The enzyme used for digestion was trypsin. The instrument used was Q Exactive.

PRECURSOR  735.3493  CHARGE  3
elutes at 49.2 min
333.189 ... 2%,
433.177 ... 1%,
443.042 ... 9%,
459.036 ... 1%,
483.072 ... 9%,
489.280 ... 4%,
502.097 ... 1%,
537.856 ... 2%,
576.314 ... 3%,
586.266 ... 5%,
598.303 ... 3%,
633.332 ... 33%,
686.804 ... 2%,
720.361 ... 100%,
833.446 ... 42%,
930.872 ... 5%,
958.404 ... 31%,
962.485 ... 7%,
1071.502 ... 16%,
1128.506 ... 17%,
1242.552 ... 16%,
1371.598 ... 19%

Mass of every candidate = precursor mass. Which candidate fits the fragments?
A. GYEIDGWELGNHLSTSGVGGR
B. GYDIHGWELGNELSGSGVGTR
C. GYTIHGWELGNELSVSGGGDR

B. Matched b and y ions stand at 4 for A, 13 for B and 0 for C.

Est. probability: 99%
Interpreted peaks: 720.36 y(8), 833.45 y(9), 633.33 y(7), 958.40 b(8), 1371.60 b(12), 1128.51 b(10), 1071.50 b(9), 1242.55 b(11), 962.49 y(10), 586.27 b(5), 489.28 y(5), 576.31 y(6), 333.19 y(3)